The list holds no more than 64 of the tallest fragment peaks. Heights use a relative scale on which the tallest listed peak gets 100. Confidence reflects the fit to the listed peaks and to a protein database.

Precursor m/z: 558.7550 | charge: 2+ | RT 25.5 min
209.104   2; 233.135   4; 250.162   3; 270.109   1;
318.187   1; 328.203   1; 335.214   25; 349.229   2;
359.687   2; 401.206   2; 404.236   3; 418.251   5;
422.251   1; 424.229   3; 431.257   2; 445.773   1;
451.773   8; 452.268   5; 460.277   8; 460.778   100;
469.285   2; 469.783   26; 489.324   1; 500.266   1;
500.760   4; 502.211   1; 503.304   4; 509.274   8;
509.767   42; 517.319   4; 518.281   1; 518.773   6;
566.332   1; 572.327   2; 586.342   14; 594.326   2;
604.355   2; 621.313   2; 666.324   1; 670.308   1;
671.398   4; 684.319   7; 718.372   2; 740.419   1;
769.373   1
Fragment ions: 335.214 -> y3 +PGR[+6.0201], 502.211 -> y4 +S[+79.9663], 250.162 -> b2 +SR[+6.0201], 349.229 -> b3 +V, 318.187 -> y3-NH3, 404.236 -> y4-H3PO4, 503.304 -> y5-H3PO4, 670.308 -> y6-H3PO4, 769.373 -> y7-H3PO4, 233.135 -> b2-NH3, 418.251 -> b4-H3PO4, 517.319 -> b5-H3PO4, 684.319 -> b6-H3PO4, 509.767 -> prec-H3PO4²⁺
Candidate: SR[+6.0201]VS[+79.9663]VS[+79.9663]PGR[+6.0201]
Certainty: 0.99
Molecular formula: C26[13C]12H71N15O19P2
Cleavages seen: 4 of 8
Residues whose order the peaks leave open: S1-R2, S4-V5, P7-R9

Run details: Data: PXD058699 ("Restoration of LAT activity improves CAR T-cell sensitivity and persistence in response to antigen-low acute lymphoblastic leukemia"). The biological source of the sample is Homo sapiens. Recorded for this sample: strain: Jurkat (CD22BBz CAR clone) co-incubated with NALM6; material: cells; time: 15 min co-incubation; extract: phosphopeptides (TiO2 and Fe-NTA enrichment); fraction: high pH fraction 11. Protein digestion was performed with trypsin. Mass spectrometer: Q Exactive HF-X. Fragmentation method: HCD.